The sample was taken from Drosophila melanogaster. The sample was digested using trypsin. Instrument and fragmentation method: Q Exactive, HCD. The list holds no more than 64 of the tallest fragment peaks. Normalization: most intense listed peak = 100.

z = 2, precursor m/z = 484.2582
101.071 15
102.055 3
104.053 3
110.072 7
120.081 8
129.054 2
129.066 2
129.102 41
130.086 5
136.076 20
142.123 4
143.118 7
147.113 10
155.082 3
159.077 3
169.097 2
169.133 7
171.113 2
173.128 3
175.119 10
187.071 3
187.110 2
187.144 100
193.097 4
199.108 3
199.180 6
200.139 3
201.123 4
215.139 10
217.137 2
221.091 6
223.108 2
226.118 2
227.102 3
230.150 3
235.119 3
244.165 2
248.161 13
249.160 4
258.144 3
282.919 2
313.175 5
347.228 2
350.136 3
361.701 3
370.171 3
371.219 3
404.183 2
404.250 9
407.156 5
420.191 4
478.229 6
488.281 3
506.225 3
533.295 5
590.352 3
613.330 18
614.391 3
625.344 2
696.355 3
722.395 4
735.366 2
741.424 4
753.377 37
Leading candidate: TIGYEGVTK
Estimated probability: 99%
Could also be: none close
Mass error: -0.4 ppm
Intensity explained: 66%
Bond coverage: 7 of 8
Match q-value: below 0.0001
Neutral mass: 966.502 Da
Order taken from the database: T1-I2
Ion assignments: 187.144 [a2], 129.102 [y1-18], 753.377 [y7], 136.076 [Y immonium], 248.161 [y2], 147.113 [y1], 215.139 [b2], 404.250 [y4], 143.118 [internal-IG-28], 221.091 [internal-GY], 130.086 [y1-17], 407.156 [internal-GYEG], 533.295 [y5], 193.097 [internal-GY-28], 201.123 [internal-VT], 102.055 [E immonium], 230.150 [y2-18], 258.144 [y5-18^2+], 350.136 [internal-GYE], 173.128 [internal-VT-28], 187.071 [internal-EG], 159.077 [internal-EG-28], 696.355 [y6], 244.165 [a3], 171.113 [internal-IG], 347.228 [y3], 735.366 [y7-18]